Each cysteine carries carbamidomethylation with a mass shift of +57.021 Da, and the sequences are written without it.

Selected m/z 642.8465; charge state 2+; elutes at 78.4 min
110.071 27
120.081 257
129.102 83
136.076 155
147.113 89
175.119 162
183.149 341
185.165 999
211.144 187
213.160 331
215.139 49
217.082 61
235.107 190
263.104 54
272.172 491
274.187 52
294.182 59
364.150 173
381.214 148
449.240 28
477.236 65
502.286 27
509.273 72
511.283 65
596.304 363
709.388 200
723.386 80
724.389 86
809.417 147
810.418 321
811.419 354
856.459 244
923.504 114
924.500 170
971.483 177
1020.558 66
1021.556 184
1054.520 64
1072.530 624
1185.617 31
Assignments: 147.113 y1 +K, 294.182 y2 +F, 381.214 y3 +S, 509.273 y4 +Q, 596.304 y5 +S, 709.388 y6 +I, 856.459 y7 +F, 971.483 y8 +D, 1072.530 y9 +T, 1185.617 y10 +I, 213.160 b2 +VI, 129.102 y1-H2O, 477.236 y8-H2O++, 1054.520 y9-H2O, 185.165 a2, 215.139 internal IT, 217.082 internal TD, 235.107 internal SF, 263.104 internal DF, 364.150 internal TDF, 120.081 imm F
Proposed peptide: VITDFISQSFK
Confidence: 0.99
Elemental formula: C60H93N13O18 | Backbone bonds with an ion: 10 of 10 | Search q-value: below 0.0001 | From protein: Uncharacterized protein (LOC101257443, A0A3Q7J566) | Protein positions: 82-92 | Taxon: Solanum lycopersicum

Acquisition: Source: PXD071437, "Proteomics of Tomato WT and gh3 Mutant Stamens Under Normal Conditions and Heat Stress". Species of origin: Solanum lycopersicum. Proteomes of tomato Micro-Tom wild type and gh3 mutant stamens are compared. Stamens from 10 mm buds were sampled under normal conditions and after 5 days of heat stress. The design tests genotype and heat effects. The sample: strain: Micro-Tom; material: stamens from 10 mm floral buds. The digestion used trypsin. Spectra from Q Exactive.